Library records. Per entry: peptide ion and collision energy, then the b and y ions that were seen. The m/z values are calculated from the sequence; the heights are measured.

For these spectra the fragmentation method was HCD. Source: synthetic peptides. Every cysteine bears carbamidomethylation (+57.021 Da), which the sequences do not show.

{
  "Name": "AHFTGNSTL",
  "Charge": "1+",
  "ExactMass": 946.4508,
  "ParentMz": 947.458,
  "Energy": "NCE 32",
  "msms": [[209.103,10000,"b2"],[233.150,300,"y2"],[356.172,8999,"b3"],[457.219,2200,"b4"],[491.246,200,"y5"],[514.241,1300,"b5"],[592.294,800,"y6"],[628.284,2500,"b6"],[715.316,1700,"b7"],[739.362,1200,"y7"],[816.363,700,"b8"],[876.421,1000,"y8"]]
}

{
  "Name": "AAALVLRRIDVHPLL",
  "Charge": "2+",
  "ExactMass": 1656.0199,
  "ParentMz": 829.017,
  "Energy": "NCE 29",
  "msms": [[132.102,400,"y1"],[214.119,400,"b3"],[245.186,700,"y2"],[327.203,500,"b4"],[342.239,6899,"y3"],[426.271,900,"b5"],[479.298,1700,"y4"],[540.338,7402,"b10^2"],[578.366,4900,"y5"],[589.872,900,"b11^2"],[658.401,10000,"b12^2"],[693.393,900,"y6"],[695.456,500,"b7"],[706.928,800,"b13^2"],[763.470,3601,"b14^2"],[1079.668,6699,"b10"],[1178.737,1200,"b11"],[1315.796,500,"b12"]]
}

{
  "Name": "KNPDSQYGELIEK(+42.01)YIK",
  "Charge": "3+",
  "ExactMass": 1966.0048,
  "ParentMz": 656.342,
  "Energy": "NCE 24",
  "msms": [[147.113,1801,"y1"],[260.197,900,"y2"],[335.661,300,"b6^2"],[361.708,300,"y5^2"],[417.193,600,"b7^2"],[418.250,2000,"y6^2"],[423.260,1200,"y3"],[445.704,1100,"b8^2"],[455.225,400,"b4"],[474.792,1700,"y7^2"],[510.225,2600,"b9^2"],[539.313,300,"y8^2"],[542.257,200,"b5"],[566.767,2100,"b10^2"],[567.824,400,"y9^2"],[593.366,2200,"y4"],[623.309,700,"b11^2"],[649.356,700,"y10^2"],[670.315,4199,"b6"],[687.830,200,"b12^2"],[722.408,9702,"y5"],[772.883,1000,"b13^2"],[833.379,1899,"b7"],[835.492,10000,"y6"],[854.415,1100,"b14^2"],[862.941,600,"y14^2"],[890.400,1700,"b8"],[910.957,500,"b15^2"],[948.576,4399,"y7"],[1019.443,6699,"b9"],[1077.619,1400,"y8"],[1132.527,3601,"b10"],[1134.641,2500,"y9"],[1245.611,400,"b11"],[1297.704,600,"y10"]]
}

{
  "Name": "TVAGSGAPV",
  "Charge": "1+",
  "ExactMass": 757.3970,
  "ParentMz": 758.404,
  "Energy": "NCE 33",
  "msms": [[201.123,1300,"b2"],[215.139,10000,"y2"],[272.160,600,"b3"],[286.176,500,"y3"],[329.182,400,"b4"],[343.198,100,"y4"],[416.214,200,"b5"],[473.235,700,"b6"],[487.251,100,"y6"],[544.273,800,"b7"],[558.288,100,"y7"]]
}

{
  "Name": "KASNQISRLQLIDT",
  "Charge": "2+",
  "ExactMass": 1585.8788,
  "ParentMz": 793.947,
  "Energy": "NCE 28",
  "msms": [[120.066,200,"y1"],[200.139,800,"b2"],[235.092,700,"y2"],[287.171,400,"b3"],[348.177,200,"y3"],[401.214,200,"b4"],[443.249,200,"b8^2"],[461.261,200,"y4"],[499.791,500,"b9^2"],[529.273,400,"b5"],[563.820,4199,"b10^2"],[589.319,300,"y5"],[620.362,8398,"b11^2"],[642.357,700,"b6"],[676.904,7900,"b12^2"],[729.389,200,"b7"],[734.418,10000,"b13^2"],[858.504,300,"y7"],[885.490,500,"b8"],[945.536,1300,"y8"],[998.574,600,"b9"],[1058.620,1000,"y9"],[1126.633,900,"b10"],[1186.679,500,"y10"],[1239.717,500,"b11"],[1300.722,400,"y11"],[1352.801,100,"b12"],[1387.754,800,"y12"],[1458.791,400,"y13"]]
}

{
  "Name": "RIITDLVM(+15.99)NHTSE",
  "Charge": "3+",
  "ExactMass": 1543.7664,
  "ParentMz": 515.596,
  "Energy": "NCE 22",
  "msms": [[148.060,1801,"y1"],[235.092,700,"y2"],[300.179,300,"b5^2"],[336.140,300,"y3"],[356.721,1200,"b6^2"],[367.642,1100,"y6^2"],[406.255,1500,"b7^2"],[417.177,2100,"y7^2"],[473.199,500,"y4"],[473.719,600,"y8^2"],[479.773,600,"b8^2"],[484.324,300,"b4"],[587.242,2000,"y5"],[599.351,6099,"b5"],[605.324,400,"b10^2"],[655.848,1200,"b11^2"],[699.364,1899,"b12^2"],[712.435,10000,"b6"],[734.277,8999,"y6"],[811.504,1400,"b7"],[833.346,1801,"y7"]]
}

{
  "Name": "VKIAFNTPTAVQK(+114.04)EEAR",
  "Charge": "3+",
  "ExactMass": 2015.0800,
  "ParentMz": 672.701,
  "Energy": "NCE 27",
  "msms": [[175.119,600,"y1"],[228.171,1300,"b2"],[246.156,600,"y2"],[341.255,500,"b3"],[373.693,300,"y5^2"],[375.199,500,"y3"],[437.723,300,"y6^2"],[487.257,900,"y7^2"],[504.241,1100,"y4"],[522.298,300,"b10^2"],[573.299,400,"y9^2"],[621.826,2300,"y10^2"],[672.349,10000,"y11^2"],[729.371,500,"y12^2"],[746.379,2300,"y5"],[774.451,500,"b7"],[802.905,700,"y13^2"],[838.424,1400,"y14^2"],[874.438,2200,"y6"],[894.966,1801,"y15^2"],[973.506,1400,"y7"],[1043.588,1000,"b10"],[1044.543,1200,"y8"],[1142.657,500,"b11"],[1145.591,600,"y9"],[1242.644,2200,"y10"]]
}

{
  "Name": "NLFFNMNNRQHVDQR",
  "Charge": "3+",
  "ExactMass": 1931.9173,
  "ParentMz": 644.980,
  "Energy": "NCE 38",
  "msms": [[175.119,2200,"y1"],[228.134,1700,"b2"],[303.178,10000,"y2"],[375.203,900,"b3"],[418.204,500,"y3"],[517.273,400,"y4"],[526.771,200,"y8^2"],[583.792,200,"y9^2"],[649.313,400,"y10^2"],[654.332,600,"y5"],[706.334,1100,"y11^2"],[779.868,1801,"y12^2"],[782.390,400,"y6"],[853.402,2000,"y13^2"],[995.440,200,"b8"]]
}

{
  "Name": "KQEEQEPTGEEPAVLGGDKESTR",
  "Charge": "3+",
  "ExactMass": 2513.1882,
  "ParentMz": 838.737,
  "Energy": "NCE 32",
  "msms": [[175.119,400,"y1"],[257.161,500,"b2"],[276.167,200,"y2"],[310.672,300,"y5^2"],[363.199,900,"y3"],[368.185,300,"y6^2"],[386.203,600,"b3"],[396.696,400,"y7^2"],[425.207,1700,"y8^2"],[481.749,2300,"y9^2"],[492.241,900,"y4"],[515.246,700,"b4"],[531.283,1300,"y10^2"],[566.801,200,"y11^2"],[578.759,700,"b10^2"],[615.328,4900,"y12^2"],[620.336,2400,"y5"],[643.305,1700,"b5"],[679.849,300,"y13^2"],[691.807,800,"b12^2"],[727.326,1100,"b13^2"],[735.363,500,"y6"],[744.370,300,"y14^2"],[772.347,3501,"b6"],[772.881,300,"y15^2"],[776.860,400,"b14^2"],[792.385,1500,"y7"],[823.405,200,"y16^2"],[833.402,1000,"b15^2"],[849.406,10000,"y8"],[869.400,200,"b7"],[871.931,3301,"y17^2"],[936.453,500,"y18^2"],[962.490,7402,"y9"],[970.448,700,"b8"],[1000.482,200,"y19^2"],[1027.469,600,"b9"],[1061.559,2200,"y10"],[1065.003,200,"y20^2"],[1129.525,700,"y21^2"],[1132.596,1200,"y11"],[1156.512,1700,"b10"],[1193.554,200,"y22^2"],[1229.648,4099,"y12"],[1285.554,3601,"b11"],[1358.691,500,"y13"],[1453.644,900,"b13"],[1544.755,200,"y15"],[1552.713,500,"b14"],[1742.856,200,"y17"]]
}

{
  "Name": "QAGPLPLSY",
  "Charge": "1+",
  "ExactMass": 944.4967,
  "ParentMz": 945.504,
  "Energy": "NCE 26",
  "msms": [[200.103,200,"b2"],[257.124,100,"b3"],[269.113,300,"y2"],[354.177,200,"b4"],[467.261,3401,"b5"],[479.250,10000,"y4"],[564.314,300,"b6"],[592.334,200,"y5"],[677.398,1500,"b7"],[689.387,900,"y6"],[746.408,2500,"y7"],[764.430,700,"b8"],[817.445,200,"y8"]]
}

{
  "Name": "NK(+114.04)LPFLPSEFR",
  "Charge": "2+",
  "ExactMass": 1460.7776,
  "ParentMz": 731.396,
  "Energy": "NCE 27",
  "msms": [[175.119,100,"y1"],[322.187,300,"y2"],[357.188,2300,"b2"],[470.272,4700,"b3"],[496.764,200,"y8^2"],[553.306,100,"y9^2"],[635.315,1700,"y5"],[674.375,300,"y10^2"],[714.393,200,"b5"],[748.399,400,"y6"],[827.477,600,"b6"],[895.467,200,"y7"],[992.520,10000,"y8"],[1105.604,2500,"y9"]]
}

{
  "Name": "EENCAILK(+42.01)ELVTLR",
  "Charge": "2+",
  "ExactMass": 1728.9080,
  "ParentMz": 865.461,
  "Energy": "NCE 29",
  "msms": [[175.119,1200,"y1"],[259.092,400,"b2"],[288.203,700,"y2"],[373.135,500,"b3"],[389.251,3501,"y3"],[488.319,2100,"y4"],[533.166,600,"b4"],[601.403,1801,"y5"],[604.203,1000,"b5"],[717.287,900,"b6"],[730.446,3701,"y6"],[900.551,5298,"y7"],[1000.477,200,"b8"],[1013.635,10000,"y8"],[1126.719,4900,"y9"],[1197.757,3000,"y10"],[1357.787,1100,"y11"],[1471.830,500,"y12"]]
}